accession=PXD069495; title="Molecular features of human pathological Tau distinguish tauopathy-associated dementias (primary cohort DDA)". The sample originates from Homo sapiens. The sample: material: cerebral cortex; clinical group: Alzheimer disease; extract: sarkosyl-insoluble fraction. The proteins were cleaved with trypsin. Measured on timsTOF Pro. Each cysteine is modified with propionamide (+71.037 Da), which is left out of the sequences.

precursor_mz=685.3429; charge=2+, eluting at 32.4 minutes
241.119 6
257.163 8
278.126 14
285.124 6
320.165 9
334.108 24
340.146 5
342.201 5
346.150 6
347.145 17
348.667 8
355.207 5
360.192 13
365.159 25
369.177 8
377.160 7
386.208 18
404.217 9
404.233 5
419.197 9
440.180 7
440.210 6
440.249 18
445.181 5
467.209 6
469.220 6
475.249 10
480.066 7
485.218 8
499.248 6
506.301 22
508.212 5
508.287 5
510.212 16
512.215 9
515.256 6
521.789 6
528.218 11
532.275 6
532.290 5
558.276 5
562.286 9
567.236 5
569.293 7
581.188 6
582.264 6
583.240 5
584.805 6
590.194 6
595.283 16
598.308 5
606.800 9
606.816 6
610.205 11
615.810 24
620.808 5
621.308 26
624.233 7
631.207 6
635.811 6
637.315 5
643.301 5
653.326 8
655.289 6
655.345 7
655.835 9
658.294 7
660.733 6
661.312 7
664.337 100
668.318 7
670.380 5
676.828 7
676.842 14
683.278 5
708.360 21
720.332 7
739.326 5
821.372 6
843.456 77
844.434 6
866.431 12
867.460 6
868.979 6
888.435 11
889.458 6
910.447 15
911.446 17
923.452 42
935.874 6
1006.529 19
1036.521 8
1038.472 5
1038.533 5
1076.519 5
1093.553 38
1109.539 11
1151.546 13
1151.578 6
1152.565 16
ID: (ac)-PHSYPALSAEQK 0.99
Monoisotopic mass: 1368.6674 Da; Mass error: +2.8 ppm; Share of listed intensity explained: 25%; Bonds covered: 7 of 11; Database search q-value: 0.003; Protein's organism: Homo sapiens; Neutral mass: 1368.671 Da; Residues whose order the peaks leave open: P5-L7, E10-K12
Fragment ions: 257.16 y2-H2O+, 346.15 b3-H2O+, 386.21 y3-H2O+, 404.22 y3+, 419.20 int(SYPA), 440.25 int(PALSA), 475.25 y4+, 485.22 int(HSYP), 562.29 y5+, 569.29 int(PALSAE), 606.80 y11-H2O++, 615.81 y11++, 676.83 precursor-NH3++, 843.46 y8+, 1006.53 y9+, 1076.52 y10-NH3+, 1093.55 y10+